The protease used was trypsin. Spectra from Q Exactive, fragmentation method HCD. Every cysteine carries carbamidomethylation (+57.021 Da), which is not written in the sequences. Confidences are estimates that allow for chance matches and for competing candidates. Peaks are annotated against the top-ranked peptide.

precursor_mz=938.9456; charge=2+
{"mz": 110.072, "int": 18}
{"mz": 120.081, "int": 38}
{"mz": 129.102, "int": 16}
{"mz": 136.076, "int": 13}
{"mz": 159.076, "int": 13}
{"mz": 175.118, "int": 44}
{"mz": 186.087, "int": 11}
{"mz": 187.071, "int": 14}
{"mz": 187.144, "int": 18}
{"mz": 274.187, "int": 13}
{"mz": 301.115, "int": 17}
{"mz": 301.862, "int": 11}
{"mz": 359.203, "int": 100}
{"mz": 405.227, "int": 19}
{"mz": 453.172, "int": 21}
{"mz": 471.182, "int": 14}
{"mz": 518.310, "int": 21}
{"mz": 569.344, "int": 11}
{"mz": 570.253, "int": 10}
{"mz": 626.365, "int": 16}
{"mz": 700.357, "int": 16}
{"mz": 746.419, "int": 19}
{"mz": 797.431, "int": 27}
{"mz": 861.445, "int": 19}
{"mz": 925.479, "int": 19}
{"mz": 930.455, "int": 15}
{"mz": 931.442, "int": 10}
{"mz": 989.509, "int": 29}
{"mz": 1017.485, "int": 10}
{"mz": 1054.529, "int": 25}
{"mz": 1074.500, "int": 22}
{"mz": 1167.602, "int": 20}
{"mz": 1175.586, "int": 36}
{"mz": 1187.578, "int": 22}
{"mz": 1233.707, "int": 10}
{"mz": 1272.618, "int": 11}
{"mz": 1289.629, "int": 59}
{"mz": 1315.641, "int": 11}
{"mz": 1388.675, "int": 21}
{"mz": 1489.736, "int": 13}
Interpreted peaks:
* 159.08 = a2
* 175.12 = y1
* 186.09 = int. AN
* 187.07 = b2
* 274.19 = y2
* 301.12 = b3
* 405.23 = y3
* 471.18 = b5-H2O
* 518.31 = y4
* 570.25 = b6-H2O
* 746.42 = y6
* 861.45 = y7
* 989.51 = y8
* 1175.59 = y9
* 1272.62 = y10-NH3
* 1289.63 = y10
* 1489.74 = y12
Best match: DANSTVNWQDEVLMVR
Assignment confidence: 99%
Modifications: none | Formula: C79H125N23O28S | Calculated monoisotopic mass: 1875.8785 Da | Error: -1.0 ppm | Intensity explained: 42% | Measured neutral mass: 1875.877 Da | Stretches of unproven order: D1-A2, T5-V6, E11-V12